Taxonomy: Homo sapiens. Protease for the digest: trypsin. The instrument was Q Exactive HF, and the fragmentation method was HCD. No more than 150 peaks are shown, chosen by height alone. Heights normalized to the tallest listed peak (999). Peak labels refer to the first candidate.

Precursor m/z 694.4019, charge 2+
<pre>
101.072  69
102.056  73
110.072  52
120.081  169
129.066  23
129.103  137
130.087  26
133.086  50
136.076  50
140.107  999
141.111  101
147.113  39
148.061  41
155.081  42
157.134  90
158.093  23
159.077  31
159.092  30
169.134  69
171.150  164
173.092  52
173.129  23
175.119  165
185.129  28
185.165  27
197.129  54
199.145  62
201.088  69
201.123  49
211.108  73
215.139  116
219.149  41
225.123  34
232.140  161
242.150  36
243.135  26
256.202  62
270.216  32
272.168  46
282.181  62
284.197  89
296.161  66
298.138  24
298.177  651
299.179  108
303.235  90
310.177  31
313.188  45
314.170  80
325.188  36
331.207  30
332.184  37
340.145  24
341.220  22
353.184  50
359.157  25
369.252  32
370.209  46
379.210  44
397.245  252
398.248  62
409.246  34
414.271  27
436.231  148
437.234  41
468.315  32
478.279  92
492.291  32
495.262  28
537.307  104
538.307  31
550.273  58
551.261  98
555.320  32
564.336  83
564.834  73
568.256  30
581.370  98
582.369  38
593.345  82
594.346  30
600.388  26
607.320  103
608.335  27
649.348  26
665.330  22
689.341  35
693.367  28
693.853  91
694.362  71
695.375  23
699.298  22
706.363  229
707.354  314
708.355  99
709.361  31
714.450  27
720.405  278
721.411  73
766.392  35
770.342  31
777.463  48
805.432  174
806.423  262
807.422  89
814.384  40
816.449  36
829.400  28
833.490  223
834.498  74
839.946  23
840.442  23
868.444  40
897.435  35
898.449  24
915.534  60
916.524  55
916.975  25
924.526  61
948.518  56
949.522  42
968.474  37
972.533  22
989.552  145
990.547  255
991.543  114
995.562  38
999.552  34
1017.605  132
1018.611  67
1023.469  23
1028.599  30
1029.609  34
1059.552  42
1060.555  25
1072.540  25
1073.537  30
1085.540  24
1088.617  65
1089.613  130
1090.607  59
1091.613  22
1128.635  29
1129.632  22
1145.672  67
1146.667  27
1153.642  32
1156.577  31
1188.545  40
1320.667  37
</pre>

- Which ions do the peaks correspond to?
  immonium Q at 101.072, a1 at 102.056, immonium F at 120.081, y1-NH3 at 158.093, y1 at 175.119, a2 at 215.139, b2-H2O at 225.123, y2 at 232.140, b2 at 243.135, y3 at 331.207, b3-H2O at 353.184, y4 at 478.279, b4-H2O at 537.307, b4-H2O isotope at 538.307, b4 at 555.320, y9-H2O 2+ at 564.336, y9-H2O 2+ isotope at 564.834, y5 at 607.320, y6 at 720.405, y6 isotope at 721.411, y7 at 833.490, y7 isotope at 834.498, y8 at 1017.605, y8 isotope at 1018.611, y9-NH3 at 1128.635, y9-NH3 isotope at 1129.632, y9 at 1145.672, y9 isotope at 1146.667

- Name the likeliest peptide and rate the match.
  #1 EIQK(+56.03)ILEFVGR (confidence 90%)

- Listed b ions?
  b2 and b4.

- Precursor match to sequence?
  +1.5 ppm, based on a calculated m/z of 694.4008.